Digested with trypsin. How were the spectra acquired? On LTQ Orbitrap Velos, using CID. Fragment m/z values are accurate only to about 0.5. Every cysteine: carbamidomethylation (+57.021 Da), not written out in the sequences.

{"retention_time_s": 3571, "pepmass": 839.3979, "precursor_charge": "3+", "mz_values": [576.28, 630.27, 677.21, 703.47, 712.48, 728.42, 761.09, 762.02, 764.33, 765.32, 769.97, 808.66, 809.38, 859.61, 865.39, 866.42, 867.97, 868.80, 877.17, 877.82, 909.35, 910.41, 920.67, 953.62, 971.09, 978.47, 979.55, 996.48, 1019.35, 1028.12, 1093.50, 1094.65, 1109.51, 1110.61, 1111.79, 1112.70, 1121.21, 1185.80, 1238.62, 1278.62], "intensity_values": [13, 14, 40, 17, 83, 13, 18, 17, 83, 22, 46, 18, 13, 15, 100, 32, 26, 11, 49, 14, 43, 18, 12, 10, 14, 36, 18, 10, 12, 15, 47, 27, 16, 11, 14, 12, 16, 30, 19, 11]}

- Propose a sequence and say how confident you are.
  - DQAESHQISLENADLTSTNSVEK, 99%

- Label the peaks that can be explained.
  m/z 576.28: y5+
m/z 677.21: y6+ or b12++
m/z 703.47: b13-H2O++
m/z 712.48: b13++
m/z 761.09: y14++ or b14-H2O++
m/z 764.33: y7+
m/z 765.32: y7+ M+1
m/z 769.97: b14++
m/z 865.39: y8+
m/z 866.42: y8+ M+1
m/z 867.97: b16-H2O++
m/z 877.17: b16++
m/z 909.35: b8+
m/z 910.41: b8+ M+1
m/z 920.67: b17++
m/z 971.09: b18++
m/z 978.47: y9+
m/z 979.55: y9+ M+1
m/z 996.48: b9+
m/z 1028.12: b19++ or y19-H2O++
m/z 1093.50: y10+
m/z 1094.65: y10+ M+1
m/z 1109.51: b10+
m/z 1110.61: b10+ M+1
m/z 1121.21: b21++
m/z 1185.80: b22++
m/z 1238.62: b11+
m/z 1278.62: y12+

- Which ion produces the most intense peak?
  m/z 865.39: y8+, the last 8 residues (TSTNSVEK), charge 1+.